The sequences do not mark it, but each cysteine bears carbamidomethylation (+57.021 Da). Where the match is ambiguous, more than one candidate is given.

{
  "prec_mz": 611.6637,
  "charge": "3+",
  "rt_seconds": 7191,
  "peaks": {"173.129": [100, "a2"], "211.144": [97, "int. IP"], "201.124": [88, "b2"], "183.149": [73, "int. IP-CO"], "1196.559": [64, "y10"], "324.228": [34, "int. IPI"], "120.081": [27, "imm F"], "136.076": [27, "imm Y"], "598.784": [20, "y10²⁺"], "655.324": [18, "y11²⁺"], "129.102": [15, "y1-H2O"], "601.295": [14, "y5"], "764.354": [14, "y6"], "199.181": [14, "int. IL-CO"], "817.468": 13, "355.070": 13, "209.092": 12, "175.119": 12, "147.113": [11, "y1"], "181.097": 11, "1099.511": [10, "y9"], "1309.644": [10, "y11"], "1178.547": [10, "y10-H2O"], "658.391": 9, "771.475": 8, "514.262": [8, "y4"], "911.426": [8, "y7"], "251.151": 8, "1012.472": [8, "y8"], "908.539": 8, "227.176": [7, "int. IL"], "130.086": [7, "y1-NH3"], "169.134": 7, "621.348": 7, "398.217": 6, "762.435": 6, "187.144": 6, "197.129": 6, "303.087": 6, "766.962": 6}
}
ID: TVIPILPSTFYSHTEK
Conf.: 99%
Mods: none
Elemental formula: C86H133N19O25
Error: -1.5 ppm
Bond coverage: 10 of 15
Taxon: Homo sapiens

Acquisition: The sample under study is from Homo sapiens. The sample: run type: fraction series; strain: HEK293; material: cells; dose: 250 µg peptide; fraction: 06. Proteolysis was carried out with trypsin. Frag. method: HCD.